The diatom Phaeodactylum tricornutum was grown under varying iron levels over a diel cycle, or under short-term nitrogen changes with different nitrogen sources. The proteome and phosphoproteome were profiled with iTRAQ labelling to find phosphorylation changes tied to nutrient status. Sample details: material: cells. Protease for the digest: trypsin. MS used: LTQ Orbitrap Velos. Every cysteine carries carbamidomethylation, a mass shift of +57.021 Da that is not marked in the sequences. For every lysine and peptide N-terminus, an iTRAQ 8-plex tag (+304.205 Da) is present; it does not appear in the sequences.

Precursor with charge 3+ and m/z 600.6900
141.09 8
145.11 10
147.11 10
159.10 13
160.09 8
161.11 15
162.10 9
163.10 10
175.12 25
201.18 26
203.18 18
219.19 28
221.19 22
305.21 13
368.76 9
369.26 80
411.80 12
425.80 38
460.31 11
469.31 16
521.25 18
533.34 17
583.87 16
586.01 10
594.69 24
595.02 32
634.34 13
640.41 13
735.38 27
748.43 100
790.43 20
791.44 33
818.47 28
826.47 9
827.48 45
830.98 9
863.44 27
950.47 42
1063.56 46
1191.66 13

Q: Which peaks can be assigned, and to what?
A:
mz,ion
175.12,y1 +R
521.25,y4 +CVS
634.34,y5 +I
735.38,y6 +T
863.44,y7 +Q
950.47,y8 +S
1063.56,y9 +L
369.26,b1 2+ +K
425.80,b2 2+ +L
469.31,b3 2+ +S
533.34,b4 2+ +Q
583.87,b5 2+ +T
640.41,b6 2+ +I
460.31,b3-H2O 2+
594.69,p-H2O 3+
595.02,p-NH3 3+

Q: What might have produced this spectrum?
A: KLSQTICVSR, 99%

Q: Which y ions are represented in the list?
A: y1, y4, y5, y6, y7, y8 and y9.